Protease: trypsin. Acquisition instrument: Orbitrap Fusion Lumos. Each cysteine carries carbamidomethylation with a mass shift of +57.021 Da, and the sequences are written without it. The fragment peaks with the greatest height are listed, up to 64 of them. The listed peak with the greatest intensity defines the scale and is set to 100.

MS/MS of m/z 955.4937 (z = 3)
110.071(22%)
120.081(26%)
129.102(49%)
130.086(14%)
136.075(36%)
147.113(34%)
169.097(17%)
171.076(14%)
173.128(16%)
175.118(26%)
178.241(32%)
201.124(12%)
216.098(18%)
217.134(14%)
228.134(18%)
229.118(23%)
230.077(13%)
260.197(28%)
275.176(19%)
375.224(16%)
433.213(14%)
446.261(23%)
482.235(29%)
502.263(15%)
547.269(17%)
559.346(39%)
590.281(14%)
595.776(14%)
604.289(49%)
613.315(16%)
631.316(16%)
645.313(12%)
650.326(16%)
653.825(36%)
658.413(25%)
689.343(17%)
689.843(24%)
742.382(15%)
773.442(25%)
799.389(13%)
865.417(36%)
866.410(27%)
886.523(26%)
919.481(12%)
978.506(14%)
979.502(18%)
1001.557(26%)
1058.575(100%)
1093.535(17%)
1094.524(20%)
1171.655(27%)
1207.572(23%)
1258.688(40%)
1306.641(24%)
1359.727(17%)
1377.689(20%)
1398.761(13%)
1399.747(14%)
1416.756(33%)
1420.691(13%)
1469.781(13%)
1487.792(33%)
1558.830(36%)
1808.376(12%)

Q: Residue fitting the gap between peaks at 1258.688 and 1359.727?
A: The separation is 101.039, consistent with threonine (T) at residue mass 101.048.

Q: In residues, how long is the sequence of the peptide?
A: 28 residues.

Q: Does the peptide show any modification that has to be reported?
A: Yes. Modification list: deamidation on N10.

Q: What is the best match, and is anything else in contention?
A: KHSEPASQIN(deam)NVAAGTSLGDLDVLADLK
Est. probability: 95%

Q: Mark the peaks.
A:
y1 +K: 147.113
y2 +L: 260.197
y3 +D: 375.224
y4 +A: 446.261
y5 +L: 559.346
y6 +V: 658.413
y7 +D: 773.442
y8 +L: 886.523
y9 +D: 1001.557
y10 +G: 1058.575
y11 +L: 1171.655
y12 +S: 1258.688
y13 +T: 1359.727
y14 +G: 1416.756
y15 +A: 1487.792
y16 +A: 1558.830
b4: 482.235
b6 +PA: 650.326
b8 +SQ: 865.417
b8²⁺: 433.213
b9 +I: 978.506
b10 +N(deam): 1093.535
b10²⁺: 547.269
b11 +N: 1207.572
b11²⁺: 604.289
b12 +V: 1306.641
b12²⁺: 653.825
b13 +A: 1377.689
b13²⁺: 689.343
y1-H2O: 129.102
y1-NH3: 130.086
y14-H2O: 1398.761
y14-NH3: 1399.747
y15-H2O: 1469.781
b11-NH3²⁺: 595.776
b12-NH3²⁺: 645.313
internal PA: 169.097
internal SL-CO: 173.128
internal SL: 201.124
internal SQ: 216.098
internal IN(deam): 229.118
internal N(deam)N: 230.077
immonium H: 110.071
b13²⁺ M+1: 689.843

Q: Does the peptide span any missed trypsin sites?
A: 1: after K1.